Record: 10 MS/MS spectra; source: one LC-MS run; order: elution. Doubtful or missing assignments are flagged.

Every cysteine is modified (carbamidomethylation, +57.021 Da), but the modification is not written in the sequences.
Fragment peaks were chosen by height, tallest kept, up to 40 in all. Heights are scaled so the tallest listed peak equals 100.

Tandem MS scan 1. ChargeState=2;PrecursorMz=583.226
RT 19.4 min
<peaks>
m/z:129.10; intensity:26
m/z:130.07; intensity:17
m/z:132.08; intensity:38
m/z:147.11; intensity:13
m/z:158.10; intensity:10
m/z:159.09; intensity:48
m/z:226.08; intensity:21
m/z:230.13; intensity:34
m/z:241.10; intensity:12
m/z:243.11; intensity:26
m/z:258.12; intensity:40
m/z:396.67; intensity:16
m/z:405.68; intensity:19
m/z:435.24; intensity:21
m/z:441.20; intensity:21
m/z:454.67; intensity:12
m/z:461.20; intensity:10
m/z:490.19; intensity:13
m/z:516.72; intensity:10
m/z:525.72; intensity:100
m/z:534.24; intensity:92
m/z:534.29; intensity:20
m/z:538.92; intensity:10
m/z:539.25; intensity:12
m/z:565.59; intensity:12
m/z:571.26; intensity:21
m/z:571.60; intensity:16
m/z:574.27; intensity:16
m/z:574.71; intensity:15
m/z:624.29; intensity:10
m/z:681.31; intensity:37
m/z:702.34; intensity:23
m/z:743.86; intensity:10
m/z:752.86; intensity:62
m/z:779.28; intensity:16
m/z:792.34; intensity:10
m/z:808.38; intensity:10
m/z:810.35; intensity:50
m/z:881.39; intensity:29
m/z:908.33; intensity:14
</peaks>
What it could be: {"WAEGGGHS(ph)RE": "good, 90%"}
Explained peaks: {"immonium W": 159.09, "a2": 230.13, "b2": 258.12, "y8-H3PO4 2+": 405.68, "y9-H3PO4 2+": 441.20, "y8 2+": 454.67, "y9 2+": 490.19, "prec-H3PO4 2+": 534.24, "prec-NH3 2+": 574.71, "y6-H3PO4": 624.29, "y7-H3PO4": 681.31, "y7": 779.28, "y8-H3PO4": 810.35, "y9-H3PO4": 881.39, "y8": 908.33}

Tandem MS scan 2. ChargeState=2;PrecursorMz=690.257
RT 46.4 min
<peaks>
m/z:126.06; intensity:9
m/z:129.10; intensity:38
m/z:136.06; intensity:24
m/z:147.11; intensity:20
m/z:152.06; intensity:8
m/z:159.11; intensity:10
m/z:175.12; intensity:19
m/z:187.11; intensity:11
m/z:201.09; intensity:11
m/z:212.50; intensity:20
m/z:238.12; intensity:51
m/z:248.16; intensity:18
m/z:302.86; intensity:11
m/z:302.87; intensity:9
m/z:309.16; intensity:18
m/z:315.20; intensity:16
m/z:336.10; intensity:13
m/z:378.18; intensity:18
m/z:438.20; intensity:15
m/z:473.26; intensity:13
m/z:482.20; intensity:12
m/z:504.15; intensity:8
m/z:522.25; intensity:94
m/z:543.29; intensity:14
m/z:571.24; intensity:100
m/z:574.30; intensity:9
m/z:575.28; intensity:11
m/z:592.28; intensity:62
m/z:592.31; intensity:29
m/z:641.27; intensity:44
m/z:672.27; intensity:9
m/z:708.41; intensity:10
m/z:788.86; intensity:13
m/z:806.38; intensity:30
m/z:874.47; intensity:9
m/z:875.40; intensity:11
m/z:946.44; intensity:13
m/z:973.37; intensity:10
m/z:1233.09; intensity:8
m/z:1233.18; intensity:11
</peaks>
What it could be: {"S(ph)APAS(ph)PVQS(ph)PAK": "good, 95%"}
Explained peaks: {"y1-H2O": 129.10, "y1": 147.11, "b3-H3PO4": 238.12, "b4-H3PO4": 309.16, "y3": 315.20, "b3": 336.10, "y8-H3PO4 2+": 438.20, "y4": 482.20, "y10-H3PO4 2+": 522.25, "y10 2+": 571.24, "prec-H3PO4 2+": 641.27, "b7-H3PO4": 672.27, "y7-H3PO4": 708.41, "y7": 806.38, "y8-H3PO4": 875.40, "y9-H3PO4": 946.44, "y8": 973.37}

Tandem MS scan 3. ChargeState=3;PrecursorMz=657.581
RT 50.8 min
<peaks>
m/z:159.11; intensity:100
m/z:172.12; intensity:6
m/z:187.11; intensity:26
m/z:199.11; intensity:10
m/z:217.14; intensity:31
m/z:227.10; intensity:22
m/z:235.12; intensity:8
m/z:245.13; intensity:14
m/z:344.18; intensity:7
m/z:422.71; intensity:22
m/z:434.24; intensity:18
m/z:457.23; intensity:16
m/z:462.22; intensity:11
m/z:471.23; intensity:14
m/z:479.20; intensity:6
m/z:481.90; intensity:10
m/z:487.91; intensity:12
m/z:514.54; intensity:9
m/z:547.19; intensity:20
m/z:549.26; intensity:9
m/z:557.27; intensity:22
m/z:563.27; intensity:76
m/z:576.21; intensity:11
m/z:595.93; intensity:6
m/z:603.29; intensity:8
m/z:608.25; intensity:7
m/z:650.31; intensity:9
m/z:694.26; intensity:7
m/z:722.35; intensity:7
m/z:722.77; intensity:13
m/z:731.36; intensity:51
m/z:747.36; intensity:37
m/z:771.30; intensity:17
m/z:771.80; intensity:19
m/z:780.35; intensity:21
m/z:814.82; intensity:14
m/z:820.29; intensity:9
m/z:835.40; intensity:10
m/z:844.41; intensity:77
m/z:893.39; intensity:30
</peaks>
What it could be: {"MLSPGS(ph)EEDEAHEGCSR": "good, 90%"}
Explained peaks: {"a2": 217.14, "b2": 245.13, "y4": 479.20, "y14 3+": 547.19, "y15 3+": 576.21, "y5": 608.25, "y12-H3PO4 2+": 694.26, "y13-H3PO4 2+": 722.77, "y14-H3PO4 2+": 771.30, "y14-H3PO4 2+ isotope": 771.80, "y15-H3PO4 2+": 814.82, "y14 2+": 820.29}

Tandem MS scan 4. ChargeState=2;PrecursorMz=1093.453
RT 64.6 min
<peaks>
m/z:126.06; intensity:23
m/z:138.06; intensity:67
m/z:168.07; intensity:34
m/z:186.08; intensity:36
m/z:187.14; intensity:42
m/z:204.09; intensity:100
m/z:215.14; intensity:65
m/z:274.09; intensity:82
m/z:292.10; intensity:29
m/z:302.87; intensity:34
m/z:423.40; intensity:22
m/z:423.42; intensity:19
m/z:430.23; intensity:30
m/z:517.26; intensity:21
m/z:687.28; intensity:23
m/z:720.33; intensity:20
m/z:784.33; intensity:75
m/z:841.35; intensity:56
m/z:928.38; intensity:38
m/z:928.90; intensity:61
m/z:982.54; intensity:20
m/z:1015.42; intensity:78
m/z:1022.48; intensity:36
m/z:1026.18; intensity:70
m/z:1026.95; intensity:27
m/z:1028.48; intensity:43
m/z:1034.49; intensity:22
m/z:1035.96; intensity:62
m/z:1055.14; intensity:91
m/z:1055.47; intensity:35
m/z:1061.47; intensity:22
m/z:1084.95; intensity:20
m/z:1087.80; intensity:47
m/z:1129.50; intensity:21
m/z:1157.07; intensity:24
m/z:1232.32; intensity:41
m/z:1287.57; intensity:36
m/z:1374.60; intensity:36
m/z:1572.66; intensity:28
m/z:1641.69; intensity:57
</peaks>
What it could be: {"TLSQSSES(ph)GTLSSGPPGHTM(ox)E": "tentative, 40%", "TLSQSS(ph)ESGTLSSGPPGHTM(ox)E": "speculative, 25%", "TLSQSSESGT(ph)LSSGPPGHTM(ox)E": "speculative, 20%", "TLSQSS(ph)ESGTLSSGPP(ox)GHTME": "speculative, 5%"}
The fragments leave the site open.
Explained peaks under the best match: {"a2": 187.14, "b2": 215.14, "b4": 430.23, "b5": 517.26, "y6": 687.28, "y7-CH4SO": 720.33, "y7": 784.33, "y8": 841.35, "y9": 928.38, "y10": 1015.42, "prec-NH3 2+": 1084.95}

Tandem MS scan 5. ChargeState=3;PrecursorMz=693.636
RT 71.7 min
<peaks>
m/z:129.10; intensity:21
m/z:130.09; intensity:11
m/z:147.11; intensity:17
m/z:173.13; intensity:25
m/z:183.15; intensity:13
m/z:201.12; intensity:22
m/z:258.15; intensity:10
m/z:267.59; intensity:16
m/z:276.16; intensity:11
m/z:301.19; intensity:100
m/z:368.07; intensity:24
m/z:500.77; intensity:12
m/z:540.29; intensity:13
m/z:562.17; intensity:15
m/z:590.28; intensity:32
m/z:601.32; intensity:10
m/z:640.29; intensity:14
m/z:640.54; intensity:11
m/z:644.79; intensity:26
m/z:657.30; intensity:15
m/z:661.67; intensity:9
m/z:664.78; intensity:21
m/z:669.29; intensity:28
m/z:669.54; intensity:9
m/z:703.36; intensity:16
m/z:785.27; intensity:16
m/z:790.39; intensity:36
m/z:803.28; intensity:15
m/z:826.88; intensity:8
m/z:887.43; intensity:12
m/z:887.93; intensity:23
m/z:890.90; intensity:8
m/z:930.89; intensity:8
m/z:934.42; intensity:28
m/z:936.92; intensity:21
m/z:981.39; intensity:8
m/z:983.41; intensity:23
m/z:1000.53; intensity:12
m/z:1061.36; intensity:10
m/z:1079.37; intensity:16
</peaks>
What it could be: {"ISEDS(ph)N(deam)HGSAPLSLSSDPGK": "good, 90%"}
Explained peaks: {"y1-H2O": 129.10, "y1-NH3": 130.09, "y1": 147.11, "a2": 173.13, "b2": 201.12, "y3": 301.19, "y10 2+": 500.77, "y6": 590.28, "y7": 703.36, "y8": 790.39, "y18-H3PO4 2+": 890.90, "y18-H2O 2+": 930.89, "y19-H3PO4 2+": 934.42, "b10-H3PO4": 981.39, "y19 2+": 983.41, "y10": 1000.53, "b10-H2O": 1061.36, "b10": 1079.37}

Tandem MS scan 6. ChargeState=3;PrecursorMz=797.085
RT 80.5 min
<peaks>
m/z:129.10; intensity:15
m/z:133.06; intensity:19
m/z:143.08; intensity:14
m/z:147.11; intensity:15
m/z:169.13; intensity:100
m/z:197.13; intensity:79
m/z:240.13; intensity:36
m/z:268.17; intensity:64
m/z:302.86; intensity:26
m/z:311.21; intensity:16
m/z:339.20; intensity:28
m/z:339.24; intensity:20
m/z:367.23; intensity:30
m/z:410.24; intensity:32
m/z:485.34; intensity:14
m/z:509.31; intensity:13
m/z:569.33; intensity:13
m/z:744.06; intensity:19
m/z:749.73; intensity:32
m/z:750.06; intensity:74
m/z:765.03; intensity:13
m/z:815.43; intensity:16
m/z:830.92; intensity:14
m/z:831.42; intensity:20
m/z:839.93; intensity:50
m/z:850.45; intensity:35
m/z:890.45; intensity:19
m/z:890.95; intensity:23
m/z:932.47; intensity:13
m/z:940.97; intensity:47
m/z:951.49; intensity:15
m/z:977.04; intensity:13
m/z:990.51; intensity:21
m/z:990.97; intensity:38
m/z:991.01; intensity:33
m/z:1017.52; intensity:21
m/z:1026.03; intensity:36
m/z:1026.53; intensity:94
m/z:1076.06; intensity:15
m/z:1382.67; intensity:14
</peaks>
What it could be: {"AAPVAVTTPTVSSGQATPTS(ph)PIKK": "fair, 80%", "AAPVAVTTPTVSSGQATPT(ph)SPIKK": "speculative, 5%"}
The fragments leave the site open.
Explained peaks under the best match: {"y1-H2O": 129.10, "b2": 143.08, "y1": 147.11, "b3": 240.13, "APV internal": 268.17, "a4": 311.21, "b4": 339.20, "PIK internal": 339.24, "PVAV internal": 367.23, "b5": 410.24, "y4": 485.34, "b6": 509.31, "PVAVTT internal": 569.33, "y22 3+": 749.73, "y22 3+ isotope": 750.06, "y16-H2O 2+": 830.92, "y16-H2O 2+ isotope": 831.42, "y16 2+": 839.93, "y7": 850.45, "y17 2+": 890.45, "y17 2+ isotope": 890.95, "y18 2+": 940.97, "y8": 951.49, "y20-H3PO4 2+": 977.04, "y19 2+": 990.51, "y19 2+ isotope": 991.01, "y20-NH3 2+": 1017.52, "y20 2+": 1026.03}

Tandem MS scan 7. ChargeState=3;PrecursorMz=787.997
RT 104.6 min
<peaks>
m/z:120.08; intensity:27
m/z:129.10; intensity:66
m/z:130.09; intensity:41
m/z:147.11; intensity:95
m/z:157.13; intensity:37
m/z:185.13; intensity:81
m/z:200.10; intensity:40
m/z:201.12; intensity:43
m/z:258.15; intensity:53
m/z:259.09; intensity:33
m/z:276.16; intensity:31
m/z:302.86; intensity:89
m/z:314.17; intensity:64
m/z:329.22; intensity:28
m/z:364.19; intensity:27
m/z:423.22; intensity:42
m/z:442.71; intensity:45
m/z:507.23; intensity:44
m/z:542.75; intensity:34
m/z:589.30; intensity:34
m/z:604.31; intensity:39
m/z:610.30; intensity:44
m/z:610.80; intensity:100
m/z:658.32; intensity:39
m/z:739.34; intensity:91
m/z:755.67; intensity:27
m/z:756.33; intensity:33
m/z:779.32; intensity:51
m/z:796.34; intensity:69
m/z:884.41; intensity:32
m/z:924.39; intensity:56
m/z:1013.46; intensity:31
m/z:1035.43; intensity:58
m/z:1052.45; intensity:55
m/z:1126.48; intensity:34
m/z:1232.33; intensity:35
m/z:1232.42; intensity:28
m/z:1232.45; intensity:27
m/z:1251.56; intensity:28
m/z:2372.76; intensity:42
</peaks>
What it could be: {"PLSSGFS(ph)PEEAQQQDEEFEK": "firm, 98%"}
Explained peaks: {"immonium F": 120.08, "y1-H2O": 129.10, "y1-NH3": 130.09, "y1": 147.11, "y2-H2O": 258.15, "y2": 276.16, "y3": 423.22, "b6": 589.30, "b7-H3PO4": 658.32, "y6": 796.34, "b9-H3PO4": 884.41, "y7": 924.39, "b10-H3PO4": 1013.46, "y8-NH3": 1035.43, "y8": 1052.45, "y10": 1251.56}

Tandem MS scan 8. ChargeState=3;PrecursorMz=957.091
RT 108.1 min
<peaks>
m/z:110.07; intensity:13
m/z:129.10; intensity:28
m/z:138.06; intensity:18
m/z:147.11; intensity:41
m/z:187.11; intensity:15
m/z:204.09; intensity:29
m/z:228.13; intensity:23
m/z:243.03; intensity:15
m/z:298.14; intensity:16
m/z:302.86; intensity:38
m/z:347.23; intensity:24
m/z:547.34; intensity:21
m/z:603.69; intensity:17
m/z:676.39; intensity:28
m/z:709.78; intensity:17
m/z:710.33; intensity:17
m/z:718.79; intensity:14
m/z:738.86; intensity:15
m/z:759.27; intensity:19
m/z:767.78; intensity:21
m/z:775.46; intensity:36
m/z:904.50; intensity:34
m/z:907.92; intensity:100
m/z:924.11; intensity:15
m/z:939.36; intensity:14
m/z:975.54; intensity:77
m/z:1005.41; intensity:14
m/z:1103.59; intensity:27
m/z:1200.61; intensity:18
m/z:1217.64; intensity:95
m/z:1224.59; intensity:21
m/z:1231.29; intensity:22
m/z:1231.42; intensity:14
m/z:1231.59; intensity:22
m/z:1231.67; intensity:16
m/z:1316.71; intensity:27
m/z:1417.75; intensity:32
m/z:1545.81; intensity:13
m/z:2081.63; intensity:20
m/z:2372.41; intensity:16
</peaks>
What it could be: {"QDKS(ph)S(ph)GASSESVQTVNQAEVESLTVK with an M+1 precursor": "speculative, 10%", "QDKS(ph)SGASSES(ph)VQTVNQAEVESLTVK with an M+1 precursor": "speculative, 10%", "QDKS(ph)SGASS(ph)ESVQTVNQAEVESLTVK with an M+1 precursor": "speculative, 10%", "QDKS(ph)SGAS(ph)SESVQTVNQAEVESLTVK with an M+1 precursor": "speculative, 10%"}
The fragments leave the site open.
Explained peaks under the best match: {"y1-H2O": 129.10, "y1": 147.11, "SV internal": 187.11, "VQ internal": 228.13, "y3": 347.23, "y5": 547.34, "b11-H2O 2+": 603.69, "y6": 676.39, "b14-H2O 2+": 767.78, "y7": 775.46, "y8": 904.50, "y9": 975.54, "y10": 1103.59, "y11-NH3": 1200.61, "y11": 1217.64, "y12": 1316.71, "y13": 1417.75, "y14": 1545.81}

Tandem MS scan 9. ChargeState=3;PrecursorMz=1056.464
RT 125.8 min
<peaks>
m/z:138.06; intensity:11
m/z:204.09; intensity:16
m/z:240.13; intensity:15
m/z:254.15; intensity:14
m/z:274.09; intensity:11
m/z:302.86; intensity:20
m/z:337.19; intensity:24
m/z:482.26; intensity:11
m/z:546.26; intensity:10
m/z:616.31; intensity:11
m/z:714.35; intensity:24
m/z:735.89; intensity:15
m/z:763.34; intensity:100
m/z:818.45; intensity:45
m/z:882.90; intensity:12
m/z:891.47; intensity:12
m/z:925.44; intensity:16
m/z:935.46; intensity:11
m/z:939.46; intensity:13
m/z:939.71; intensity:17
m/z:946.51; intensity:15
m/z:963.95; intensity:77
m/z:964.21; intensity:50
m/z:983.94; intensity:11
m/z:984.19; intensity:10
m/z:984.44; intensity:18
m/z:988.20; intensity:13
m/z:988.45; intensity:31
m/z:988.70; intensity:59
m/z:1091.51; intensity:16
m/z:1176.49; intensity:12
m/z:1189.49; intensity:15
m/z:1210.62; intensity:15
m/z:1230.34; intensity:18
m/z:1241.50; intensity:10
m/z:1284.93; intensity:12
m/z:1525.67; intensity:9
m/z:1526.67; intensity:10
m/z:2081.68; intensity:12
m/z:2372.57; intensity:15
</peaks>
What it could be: {"AWASSWESEAAPEPAAPPAAPS(ph)PPDSPAEGR with an M+1 precursor": "tentative, 60%"}
Explained peaks: {"AAP internal": 240.13, "PAAP internal": 337.19, "y11-H3PO4 2+": 546.26, "y6": 616.31, "y15-H3PO4 2+": 714.35, "y15 2+": 763.34, "y18 2+": 882.90, "y9": 925.44, "y11-H3PO4": 1091.51, "b11": 1176.49, "y11": 1189.49, "y15": 1525.67, "y15 isotope": 1526.67}

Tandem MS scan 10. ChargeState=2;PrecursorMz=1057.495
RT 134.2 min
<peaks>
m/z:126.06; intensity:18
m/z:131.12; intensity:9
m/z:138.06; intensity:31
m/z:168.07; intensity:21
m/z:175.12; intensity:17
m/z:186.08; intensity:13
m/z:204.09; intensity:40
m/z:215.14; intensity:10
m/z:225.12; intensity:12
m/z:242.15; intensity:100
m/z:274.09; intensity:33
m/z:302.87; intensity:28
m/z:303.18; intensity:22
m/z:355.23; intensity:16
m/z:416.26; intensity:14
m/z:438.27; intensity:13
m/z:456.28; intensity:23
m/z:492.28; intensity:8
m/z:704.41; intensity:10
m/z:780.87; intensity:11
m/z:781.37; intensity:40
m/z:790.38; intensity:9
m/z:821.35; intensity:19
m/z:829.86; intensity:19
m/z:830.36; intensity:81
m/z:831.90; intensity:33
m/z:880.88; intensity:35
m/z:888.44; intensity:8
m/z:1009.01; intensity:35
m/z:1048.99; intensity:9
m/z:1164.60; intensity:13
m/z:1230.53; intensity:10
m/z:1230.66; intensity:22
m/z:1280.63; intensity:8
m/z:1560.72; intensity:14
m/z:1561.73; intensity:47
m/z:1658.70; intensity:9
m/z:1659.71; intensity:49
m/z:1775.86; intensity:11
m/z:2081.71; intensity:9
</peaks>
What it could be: {"LQITPDS(ph)N(deam)GEQFSSLIQR": "good, 85%"}
Explained peaks: {"y1": 175.12, "b2-NH3": 225.12, "b2": 242.15, "y2": 303.18, "b3": 355.23, "y3": 416.26, "b4-H2O": 438.27, "b4": 456.28, "y14-H3PO4 2+": 780.87, "y14 2+": 829.86, "y10": 1164.60, "y14-H3PO4": 1560.72, "y14": 1658.70}

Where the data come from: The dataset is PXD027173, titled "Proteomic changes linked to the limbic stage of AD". The sample originates from Homo sapiens. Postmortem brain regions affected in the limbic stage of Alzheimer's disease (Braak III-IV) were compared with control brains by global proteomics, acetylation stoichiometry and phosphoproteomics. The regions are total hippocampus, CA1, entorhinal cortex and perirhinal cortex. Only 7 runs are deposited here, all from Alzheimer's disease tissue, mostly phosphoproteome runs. Sample conditions: material: brain tissue, entorhinal cortex; clinical group: Alzheimer's disease (Braak stage III-IV); extract: Fe(III)-IMAC phosphopeptide enrichment. The proteins had been digested by trypsin. Setup: Q Exactive HF, HCD.